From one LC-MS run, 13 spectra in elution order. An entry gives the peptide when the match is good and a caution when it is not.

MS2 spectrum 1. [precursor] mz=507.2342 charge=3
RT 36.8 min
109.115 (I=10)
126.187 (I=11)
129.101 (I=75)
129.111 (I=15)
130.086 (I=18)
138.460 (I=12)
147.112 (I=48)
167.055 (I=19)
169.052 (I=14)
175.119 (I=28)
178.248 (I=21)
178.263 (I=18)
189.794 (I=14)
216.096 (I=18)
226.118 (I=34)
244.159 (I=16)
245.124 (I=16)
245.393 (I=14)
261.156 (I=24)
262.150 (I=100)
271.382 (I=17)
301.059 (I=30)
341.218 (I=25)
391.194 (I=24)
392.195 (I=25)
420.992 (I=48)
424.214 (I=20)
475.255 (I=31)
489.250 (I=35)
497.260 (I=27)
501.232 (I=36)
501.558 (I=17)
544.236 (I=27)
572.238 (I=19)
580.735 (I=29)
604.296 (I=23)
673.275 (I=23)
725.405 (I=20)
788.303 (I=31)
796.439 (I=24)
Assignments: y1-H2O (129.10), y1-NH3 (130.09), y1 (147.11), y2 (261.16), y7^2 (424.21), y4 (475.26), parent-H2O^3 (501.23), parent-NH3^3 (501.56), b4 (544.24), b9^2 (580.74), y5 (604.30), b5 (673.28), b6 (788.30)
Sequences that fit:
1. [Acetyl]-ERTDEDKEDVNK (confidence 0.70)

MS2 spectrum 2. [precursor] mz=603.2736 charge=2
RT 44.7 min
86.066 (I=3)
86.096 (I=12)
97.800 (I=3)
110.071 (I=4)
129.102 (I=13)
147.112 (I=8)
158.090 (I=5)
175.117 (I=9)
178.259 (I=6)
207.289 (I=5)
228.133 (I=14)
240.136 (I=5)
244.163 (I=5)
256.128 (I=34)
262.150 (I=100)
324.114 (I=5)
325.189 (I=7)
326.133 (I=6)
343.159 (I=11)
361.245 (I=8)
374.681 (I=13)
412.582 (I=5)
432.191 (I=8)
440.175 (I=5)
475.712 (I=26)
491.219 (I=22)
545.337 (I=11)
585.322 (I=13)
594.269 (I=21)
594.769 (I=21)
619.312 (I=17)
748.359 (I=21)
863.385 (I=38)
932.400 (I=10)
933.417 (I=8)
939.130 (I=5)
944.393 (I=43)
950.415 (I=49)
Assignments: imm. L/I (86.10), y1-NH3 (158.09), y1 (175.12), a2 (228.13), b2 (256.13), y2 (262.15), b3-NH3 (326.13), b3 (343.16), y6^2 (374.68), y7^2 (432.19), b4-H2O (440.18), y8^2 (475.71), y4 (491.22), parent-H2O^2 (594.27), parent-H2O^2 13C (594.77), y5 (619.31), y6 (748.36), y7 (863.39), y8-H2O (932.40), b8 (944.39), y8 (950.42)
Sequences that fit:
1. [Formyl]-NLSDEKNDSR (confidence 0.85)
Stretches of unproven order: N1-L2, N7-D8

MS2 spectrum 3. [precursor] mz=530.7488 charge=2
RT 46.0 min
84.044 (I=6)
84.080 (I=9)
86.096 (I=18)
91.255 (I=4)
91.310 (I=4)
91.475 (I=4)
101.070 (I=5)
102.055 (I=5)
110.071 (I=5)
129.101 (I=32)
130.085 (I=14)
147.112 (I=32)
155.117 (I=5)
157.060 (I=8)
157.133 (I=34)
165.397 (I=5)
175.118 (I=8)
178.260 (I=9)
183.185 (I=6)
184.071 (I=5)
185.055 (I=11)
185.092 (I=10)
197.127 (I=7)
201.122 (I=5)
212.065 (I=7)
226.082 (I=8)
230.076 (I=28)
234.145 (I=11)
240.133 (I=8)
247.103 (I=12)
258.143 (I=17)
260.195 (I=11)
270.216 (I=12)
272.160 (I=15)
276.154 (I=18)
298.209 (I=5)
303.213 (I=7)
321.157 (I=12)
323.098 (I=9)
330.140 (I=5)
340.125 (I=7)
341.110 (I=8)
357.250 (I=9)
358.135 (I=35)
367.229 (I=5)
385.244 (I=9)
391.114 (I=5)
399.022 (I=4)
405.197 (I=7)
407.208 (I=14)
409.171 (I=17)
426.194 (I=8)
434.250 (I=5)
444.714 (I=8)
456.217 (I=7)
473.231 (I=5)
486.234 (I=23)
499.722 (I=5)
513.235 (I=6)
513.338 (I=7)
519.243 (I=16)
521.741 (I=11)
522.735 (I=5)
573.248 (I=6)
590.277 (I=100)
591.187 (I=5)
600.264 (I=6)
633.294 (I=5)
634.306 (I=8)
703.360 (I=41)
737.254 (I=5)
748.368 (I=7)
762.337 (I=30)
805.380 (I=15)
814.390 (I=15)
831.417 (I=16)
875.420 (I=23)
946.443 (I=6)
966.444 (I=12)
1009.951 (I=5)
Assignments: imm. E-H2O (84.04), imm. K-NH3 (84.08), imm. L/I (86.10), imm. Q (101.07), imm. E (102.06), y1-H2O (129.10), y1-NH3 (130.09), y1 (147.11), b2-H2O (212.07), b2 (230.08), y2-H2O (258.14), y2 (276.15), a3 (330.14), b3-H2O (340.13), b3-NH3 (341.11), b3 (358.14), y3 (405.20), y7-H2O^2 (407.21), y8^2 (473.23), y4 (519.24), parent-H2O^2 (521.74), y5-NH3 (573.25), y5 (590.28), y6 (703.36), y7-NH3 (814.39), y7 (831.42)
Sequences that fit:
1. N[Deamidated]NQIANEEK (confidence 0.50)
2. NN[Deamidated]QIANEEK (confidence 0.50)
The doubt is over which residue is modified.

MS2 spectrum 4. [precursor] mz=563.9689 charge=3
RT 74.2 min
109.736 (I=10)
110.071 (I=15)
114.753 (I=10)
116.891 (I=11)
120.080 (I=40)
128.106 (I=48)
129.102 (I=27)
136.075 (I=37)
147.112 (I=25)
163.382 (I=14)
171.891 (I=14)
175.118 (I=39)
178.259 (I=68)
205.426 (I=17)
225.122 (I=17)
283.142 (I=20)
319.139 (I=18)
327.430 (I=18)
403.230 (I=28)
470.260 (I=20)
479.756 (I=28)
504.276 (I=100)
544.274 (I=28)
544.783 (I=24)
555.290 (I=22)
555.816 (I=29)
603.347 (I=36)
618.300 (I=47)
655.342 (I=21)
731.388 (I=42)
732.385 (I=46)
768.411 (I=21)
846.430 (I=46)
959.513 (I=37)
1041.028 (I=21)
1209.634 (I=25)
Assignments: imm. H (110.07), a1 (128.11), y1 (175.12), b2-H2O (225.12), y3 (403.23), internal ILNE (470.26), b8^2 (479.76), y4 (504.28), b9^2 (544.27), y5 (603.35), b5 (618.30), b6 (731.39), y6 (732.39), y7 (846.43), y8 (959.51)
Sequences that fit:
1. [Acetyl]-LSTHHILNEVTIDR (confidence 0.85)
Stretches of unproven order: L1-H5, I12-D13

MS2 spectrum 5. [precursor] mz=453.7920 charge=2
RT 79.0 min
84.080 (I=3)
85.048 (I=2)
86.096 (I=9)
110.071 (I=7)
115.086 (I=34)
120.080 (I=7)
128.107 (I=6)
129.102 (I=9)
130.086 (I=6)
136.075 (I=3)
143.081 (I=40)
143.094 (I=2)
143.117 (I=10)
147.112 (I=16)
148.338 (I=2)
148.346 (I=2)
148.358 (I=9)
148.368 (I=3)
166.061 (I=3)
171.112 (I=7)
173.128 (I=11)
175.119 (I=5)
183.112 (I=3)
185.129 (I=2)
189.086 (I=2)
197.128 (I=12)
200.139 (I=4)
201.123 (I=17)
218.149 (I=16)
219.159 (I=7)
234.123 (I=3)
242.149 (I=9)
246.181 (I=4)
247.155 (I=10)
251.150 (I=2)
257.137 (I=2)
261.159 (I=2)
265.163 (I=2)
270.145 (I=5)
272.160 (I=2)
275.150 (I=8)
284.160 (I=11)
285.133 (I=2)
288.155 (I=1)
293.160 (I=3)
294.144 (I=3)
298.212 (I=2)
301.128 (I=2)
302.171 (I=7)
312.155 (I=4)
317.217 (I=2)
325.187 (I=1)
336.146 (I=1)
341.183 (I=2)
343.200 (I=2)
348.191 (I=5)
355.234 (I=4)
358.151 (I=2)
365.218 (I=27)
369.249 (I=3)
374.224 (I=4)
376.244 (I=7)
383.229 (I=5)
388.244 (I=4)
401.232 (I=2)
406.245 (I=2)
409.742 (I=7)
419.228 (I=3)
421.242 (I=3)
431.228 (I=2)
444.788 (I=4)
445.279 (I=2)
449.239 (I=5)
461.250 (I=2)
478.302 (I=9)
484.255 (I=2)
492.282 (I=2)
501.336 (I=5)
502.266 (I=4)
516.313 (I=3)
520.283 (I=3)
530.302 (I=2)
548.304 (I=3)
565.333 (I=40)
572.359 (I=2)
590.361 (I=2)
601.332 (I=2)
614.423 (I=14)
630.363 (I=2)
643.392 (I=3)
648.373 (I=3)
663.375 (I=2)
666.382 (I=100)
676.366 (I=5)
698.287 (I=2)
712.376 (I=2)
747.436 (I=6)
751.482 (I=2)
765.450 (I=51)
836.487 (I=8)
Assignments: imm. K-NH3 (84.08), imm. L/I (86.10), imm. H (110.07), a1 (128.11), y1-H2O (129.10), y1-NH3 (130.09), y1 (147.11), y2 (246.18), a2 (265.16), b2-H2O (275.15), b2 (293.16), y3 (317.22), y7^2 (376.24), b3 (406.25), parent-H2O^2 (444.79), parent-NH3^2 (445.28), y5 (501.34), b5-H2O (572.36), b5 (590.36), y6 (614.42), b6-H2O (643.39), y7 (751.48)
Sequences that fit:
1. [Acetyl]-IHLIAAVK (confidence 0.40)

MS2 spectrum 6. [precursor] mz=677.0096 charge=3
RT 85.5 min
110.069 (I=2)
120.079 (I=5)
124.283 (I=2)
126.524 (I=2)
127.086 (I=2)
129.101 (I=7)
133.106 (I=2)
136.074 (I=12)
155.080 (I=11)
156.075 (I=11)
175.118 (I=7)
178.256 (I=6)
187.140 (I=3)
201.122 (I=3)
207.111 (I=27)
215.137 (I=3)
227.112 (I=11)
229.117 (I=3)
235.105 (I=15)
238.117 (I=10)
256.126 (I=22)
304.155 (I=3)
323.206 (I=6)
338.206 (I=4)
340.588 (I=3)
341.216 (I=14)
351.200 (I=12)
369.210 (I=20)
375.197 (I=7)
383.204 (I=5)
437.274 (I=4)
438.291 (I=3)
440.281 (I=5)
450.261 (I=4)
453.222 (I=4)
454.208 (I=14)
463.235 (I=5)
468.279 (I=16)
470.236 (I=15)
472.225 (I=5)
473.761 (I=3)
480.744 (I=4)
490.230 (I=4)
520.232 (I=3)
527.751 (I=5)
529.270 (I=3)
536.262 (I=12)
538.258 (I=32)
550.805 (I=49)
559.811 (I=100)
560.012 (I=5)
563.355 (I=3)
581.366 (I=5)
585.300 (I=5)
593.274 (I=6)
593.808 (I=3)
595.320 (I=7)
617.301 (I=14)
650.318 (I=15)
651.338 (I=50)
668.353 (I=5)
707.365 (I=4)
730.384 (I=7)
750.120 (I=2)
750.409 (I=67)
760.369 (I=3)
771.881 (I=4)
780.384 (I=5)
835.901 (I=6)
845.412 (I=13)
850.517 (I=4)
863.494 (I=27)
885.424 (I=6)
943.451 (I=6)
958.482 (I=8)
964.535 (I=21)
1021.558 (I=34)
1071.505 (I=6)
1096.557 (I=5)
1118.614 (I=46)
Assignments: imm. H (110.07), imm. F (120.08), imm. Y (136.07), y1 (156.08), y2 (227.11), y4 (383.20), b8-H2O^2 (463.24), y5 (470.24), b8^2 (472.23), b9-NH3^2 (527.75), b9^2 (536.26), y6 (617.30), b11^2 (650.32), y7 (730.38), b13-NH3^2 (771.88), b13^2 (780.38), y8 (845.41), y16-H2O^2 (885.42), b8 (943.45), y9 (958.48), b9 (1071.51)
Sequences that fit:
1. LKDNHATYQLDLFSGVAH (confidence 0.98)
Stretches of unproven order: L1-Y8, G15-V16

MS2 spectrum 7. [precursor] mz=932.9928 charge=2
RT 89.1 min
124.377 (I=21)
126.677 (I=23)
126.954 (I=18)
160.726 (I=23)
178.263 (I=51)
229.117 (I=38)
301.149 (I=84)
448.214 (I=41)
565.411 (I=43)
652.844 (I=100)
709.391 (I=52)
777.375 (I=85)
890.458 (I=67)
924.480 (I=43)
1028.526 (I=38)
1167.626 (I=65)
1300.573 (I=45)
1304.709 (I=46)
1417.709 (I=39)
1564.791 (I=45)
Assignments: y3 (301.15), y4 (448.21), b5 (565.41), b12^2 (652.84), b13^2 (709.39), parent-NH3^2 (924.48), b11 (1167.63), y12 (1300.57), b12 (1304.71)
Sequences that fit:
1. KPILISAAEEDHIFPAN (confidence 0.90)
Stretches of unproven order: K1-I5, S6-D11, P15-N17

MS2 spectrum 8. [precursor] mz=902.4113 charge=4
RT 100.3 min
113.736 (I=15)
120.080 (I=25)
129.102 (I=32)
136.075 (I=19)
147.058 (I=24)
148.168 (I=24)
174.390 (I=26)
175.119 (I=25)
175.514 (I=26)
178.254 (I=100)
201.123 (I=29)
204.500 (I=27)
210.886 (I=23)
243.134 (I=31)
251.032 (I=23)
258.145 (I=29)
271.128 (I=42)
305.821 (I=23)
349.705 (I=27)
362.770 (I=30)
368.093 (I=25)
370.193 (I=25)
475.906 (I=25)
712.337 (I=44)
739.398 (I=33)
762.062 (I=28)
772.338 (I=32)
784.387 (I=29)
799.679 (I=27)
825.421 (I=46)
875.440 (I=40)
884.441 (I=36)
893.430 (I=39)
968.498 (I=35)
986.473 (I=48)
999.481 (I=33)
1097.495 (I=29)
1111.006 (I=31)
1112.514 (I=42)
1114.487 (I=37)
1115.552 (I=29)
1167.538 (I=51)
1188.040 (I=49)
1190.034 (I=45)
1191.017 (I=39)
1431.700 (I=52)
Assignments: imm. F (120.08), imm. Y (136.08), y1 (175.12), y5 (712.34), y6 (825.42), b10 (986.47), y7 (999.48), y8 (1114.49), y19^2 (1188.04), b22^2 (1190.03)
Sequences that fit:
1. TTDKPLSAGDMNDEYSRGPIDDIDC[+71.0371]LNFFER as its M+1 isotope (confidence 0.90)

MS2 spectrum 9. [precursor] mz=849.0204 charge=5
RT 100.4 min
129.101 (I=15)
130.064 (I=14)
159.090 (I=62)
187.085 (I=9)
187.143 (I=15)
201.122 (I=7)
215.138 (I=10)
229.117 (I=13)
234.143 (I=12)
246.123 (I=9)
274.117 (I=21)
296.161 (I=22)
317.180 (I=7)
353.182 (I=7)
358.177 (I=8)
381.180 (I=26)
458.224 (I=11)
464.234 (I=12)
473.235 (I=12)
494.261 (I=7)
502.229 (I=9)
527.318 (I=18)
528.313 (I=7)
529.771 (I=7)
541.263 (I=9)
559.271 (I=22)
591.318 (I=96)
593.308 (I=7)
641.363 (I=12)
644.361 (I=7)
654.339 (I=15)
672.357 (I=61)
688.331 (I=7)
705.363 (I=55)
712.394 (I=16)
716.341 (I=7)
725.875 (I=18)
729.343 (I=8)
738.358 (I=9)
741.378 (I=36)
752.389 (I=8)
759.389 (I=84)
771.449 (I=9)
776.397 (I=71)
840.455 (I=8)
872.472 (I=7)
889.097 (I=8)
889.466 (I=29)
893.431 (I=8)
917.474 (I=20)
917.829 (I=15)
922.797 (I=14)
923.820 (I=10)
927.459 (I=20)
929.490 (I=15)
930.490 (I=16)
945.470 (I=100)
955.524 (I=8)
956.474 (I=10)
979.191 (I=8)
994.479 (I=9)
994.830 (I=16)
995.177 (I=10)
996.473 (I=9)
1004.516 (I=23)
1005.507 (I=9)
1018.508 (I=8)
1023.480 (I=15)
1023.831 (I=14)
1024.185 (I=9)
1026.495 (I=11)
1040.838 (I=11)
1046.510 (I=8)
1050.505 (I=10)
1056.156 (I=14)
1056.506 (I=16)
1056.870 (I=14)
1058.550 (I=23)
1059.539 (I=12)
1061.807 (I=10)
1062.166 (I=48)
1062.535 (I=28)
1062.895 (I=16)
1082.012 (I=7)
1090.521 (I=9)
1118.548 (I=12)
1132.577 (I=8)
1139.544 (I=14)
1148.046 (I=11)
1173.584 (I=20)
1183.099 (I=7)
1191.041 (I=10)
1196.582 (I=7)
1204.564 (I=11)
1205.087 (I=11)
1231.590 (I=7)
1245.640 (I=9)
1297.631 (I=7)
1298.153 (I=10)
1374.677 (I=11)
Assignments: no assignments
Sequences that fit: none found

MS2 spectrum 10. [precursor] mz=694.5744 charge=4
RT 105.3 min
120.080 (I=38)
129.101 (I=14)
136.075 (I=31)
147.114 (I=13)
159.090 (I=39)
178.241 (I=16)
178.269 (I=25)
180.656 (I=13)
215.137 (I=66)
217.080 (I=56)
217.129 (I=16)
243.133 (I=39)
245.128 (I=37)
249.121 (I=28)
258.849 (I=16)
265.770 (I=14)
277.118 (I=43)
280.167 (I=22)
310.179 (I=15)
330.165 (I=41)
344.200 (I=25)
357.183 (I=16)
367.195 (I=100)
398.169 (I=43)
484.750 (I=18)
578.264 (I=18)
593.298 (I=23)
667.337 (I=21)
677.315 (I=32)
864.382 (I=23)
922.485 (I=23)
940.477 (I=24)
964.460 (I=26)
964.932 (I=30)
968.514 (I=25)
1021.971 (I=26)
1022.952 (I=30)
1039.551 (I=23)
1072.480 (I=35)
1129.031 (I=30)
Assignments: imm. F (120.08), imm. Y (136.08), y1 (147.11), a2 (215.14), b2 (243.13), y2 (310.18), y3 (367.20), y8^2 (484.75), y15^2 (864.38), y17^2 (964.46), y18^2 (1021.97), y19^2 (1072.48), y20^2 (1129.03)
Sequences that fit:
1. LEFELTDSLSDITYAAPYQNVGYK, carrying a calcium ion in place of two protons (+37.947 Da) at an undetermined site (confidence 0.40)

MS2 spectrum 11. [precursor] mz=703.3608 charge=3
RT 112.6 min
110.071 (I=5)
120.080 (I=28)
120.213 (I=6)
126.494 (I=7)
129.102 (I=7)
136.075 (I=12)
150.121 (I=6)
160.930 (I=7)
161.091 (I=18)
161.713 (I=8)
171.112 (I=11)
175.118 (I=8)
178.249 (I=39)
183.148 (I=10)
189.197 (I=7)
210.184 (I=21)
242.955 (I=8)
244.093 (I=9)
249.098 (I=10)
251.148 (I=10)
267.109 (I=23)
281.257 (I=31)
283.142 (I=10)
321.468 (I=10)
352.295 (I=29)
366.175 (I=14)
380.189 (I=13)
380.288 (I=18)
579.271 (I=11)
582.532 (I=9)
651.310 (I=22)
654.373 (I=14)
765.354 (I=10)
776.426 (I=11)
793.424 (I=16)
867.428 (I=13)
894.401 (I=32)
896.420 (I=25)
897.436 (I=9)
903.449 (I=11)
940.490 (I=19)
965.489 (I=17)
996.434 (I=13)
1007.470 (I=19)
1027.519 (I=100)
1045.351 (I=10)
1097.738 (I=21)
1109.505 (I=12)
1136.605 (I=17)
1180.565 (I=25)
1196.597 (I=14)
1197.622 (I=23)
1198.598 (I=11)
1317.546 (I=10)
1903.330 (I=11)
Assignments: imm. H (110.07), imm. F (120.08), y2 (161.09), b2-H2O (249.10), b2 (267.11), internal HIN[Deamidated] (366.18), b3 (380.19), b6 (651.31), b7 (765.35), b15^2 (867.43), b8 (894.40), b17-H2O^2 (965.49), b9 (1007.47)
Sequences that fit:
1. EHIN[Deamidated]GVNELFTILHDLTAA (confidence 0.85)
Stretches of unproven order: E1-H2, N4-V6, F10-D15, L16-T17

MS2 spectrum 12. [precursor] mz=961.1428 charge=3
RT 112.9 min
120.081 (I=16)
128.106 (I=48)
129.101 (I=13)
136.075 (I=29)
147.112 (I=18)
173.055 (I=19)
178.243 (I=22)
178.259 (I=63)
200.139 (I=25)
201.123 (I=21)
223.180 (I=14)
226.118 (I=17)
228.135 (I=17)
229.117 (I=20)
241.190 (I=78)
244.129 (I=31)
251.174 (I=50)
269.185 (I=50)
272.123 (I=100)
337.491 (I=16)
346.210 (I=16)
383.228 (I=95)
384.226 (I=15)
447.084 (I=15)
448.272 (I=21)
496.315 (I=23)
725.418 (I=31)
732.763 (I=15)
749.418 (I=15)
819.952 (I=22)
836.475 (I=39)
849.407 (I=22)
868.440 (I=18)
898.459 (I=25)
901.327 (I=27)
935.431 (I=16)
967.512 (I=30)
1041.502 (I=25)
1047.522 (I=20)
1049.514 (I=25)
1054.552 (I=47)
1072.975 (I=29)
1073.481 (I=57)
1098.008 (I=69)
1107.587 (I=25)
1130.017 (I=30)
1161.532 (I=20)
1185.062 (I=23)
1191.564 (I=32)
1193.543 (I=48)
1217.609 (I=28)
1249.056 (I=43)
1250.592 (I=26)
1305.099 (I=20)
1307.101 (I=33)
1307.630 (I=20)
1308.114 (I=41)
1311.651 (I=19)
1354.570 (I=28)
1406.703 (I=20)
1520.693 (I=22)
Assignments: imm. F (120.08), a1 (128.11), y1-H2O (129.10), imm. Y (136.08), y1 (147.11), a2 (241.19), b2-H2O (251.17), b2 (269.19), y3 (346.21), b3 (383.23), b4 (496.32), y7 (849.41), y9 (1049.51), y18^2 (1072.98), y18^2 13C (1073.48), y20-NH3^2 (1185.06), y20^2 (1193.54), y22^2 (1307.10)
Sequences that fit:
1. [+42.0106]-LLNIQIFETIYHASM[+15.9949]EASC[+71.0371]ELAQK (confidence 0.35)

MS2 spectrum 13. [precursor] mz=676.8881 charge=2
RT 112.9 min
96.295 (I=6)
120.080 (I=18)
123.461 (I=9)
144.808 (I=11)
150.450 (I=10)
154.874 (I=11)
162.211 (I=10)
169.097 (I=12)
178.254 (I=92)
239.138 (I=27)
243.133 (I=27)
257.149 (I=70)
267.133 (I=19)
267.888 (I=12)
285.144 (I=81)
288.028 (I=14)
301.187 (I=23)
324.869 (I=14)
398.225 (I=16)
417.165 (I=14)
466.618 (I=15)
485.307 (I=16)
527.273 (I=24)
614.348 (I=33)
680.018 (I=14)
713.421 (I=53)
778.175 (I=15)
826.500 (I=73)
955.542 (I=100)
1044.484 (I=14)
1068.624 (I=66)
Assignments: internal LE (243.13), a2 (257.15), b2-H2O (267.13), b2 (285.14), y3 (301.19), b3 (398.23), y5 (485.31), b4 (527.27), y6 (614.35), y7 (713.42), y8 (826.50), y9 (955.54), y10 (1068.62)
Sequences that fit:
1. [Acetyl]-ELLELVEALGPK (confidence 0.80)

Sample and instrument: Experimental condition: organism: Saccharomyces cerevisiae. The proteins underwent trypsin digestion. Fragmented using HCD.